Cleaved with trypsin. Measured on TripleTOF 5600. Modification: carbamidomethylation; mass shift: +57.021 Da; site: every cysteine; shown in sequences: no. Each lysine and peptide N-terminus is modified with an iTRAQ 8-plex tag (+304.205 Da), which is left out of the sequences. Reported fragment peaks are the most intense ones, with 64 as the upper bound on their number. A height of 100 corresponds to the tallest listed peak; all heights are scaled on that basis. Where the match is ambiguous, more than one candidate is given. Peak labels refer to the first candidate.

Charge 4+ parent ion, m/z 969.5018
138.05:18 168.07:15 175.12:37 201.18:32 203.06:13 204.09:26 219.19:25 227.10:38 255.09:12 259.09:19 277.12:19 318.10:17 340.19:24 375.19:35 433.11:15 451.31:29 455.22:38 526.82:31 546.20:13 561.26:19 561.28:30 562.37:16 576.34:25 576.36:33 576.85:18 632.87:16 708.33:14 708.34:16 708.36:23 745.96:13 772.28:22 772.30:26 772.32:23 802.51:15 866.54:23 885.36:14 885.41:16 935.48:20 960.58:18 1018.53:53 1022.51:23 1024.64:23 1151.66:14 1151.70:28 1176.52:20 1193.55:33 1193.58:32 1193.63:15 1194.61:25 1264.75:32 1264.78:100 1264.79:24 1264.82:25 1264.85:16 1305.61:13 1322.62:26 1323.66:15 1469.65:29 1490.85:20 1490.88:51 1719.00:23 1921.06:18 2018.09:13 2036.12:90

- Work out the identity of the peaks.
  175.12 = y1, 375.19 = y3, 561.28 = y4, 708.34 = y5, 935.48 = y7, 1022.51 = y8, 1193.58 = y10, 1322.62 = y11, 866.54 = b2, 526.82 = b3++, 1151.70 = b4, 576.36 = b4++, 1264.78 = b5, 1490.88 = b7, 1719.00 = b9, 1921.06 = b11, 2036.12 = b12, 1018.53 = b12++, 1176.52 = y10-NH3, 1305.61 = y11-NH3, 2018.09 = b12-H2O, 1024.64 = a3, 277.12 = int FE, 318.10 = int DSD, 340.19 = int LPE, 455.22 = int PEID

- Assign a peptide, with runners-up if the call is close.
  KEWVLPEIDSDDIVSAFEGNSNLFWAER
Confidence: high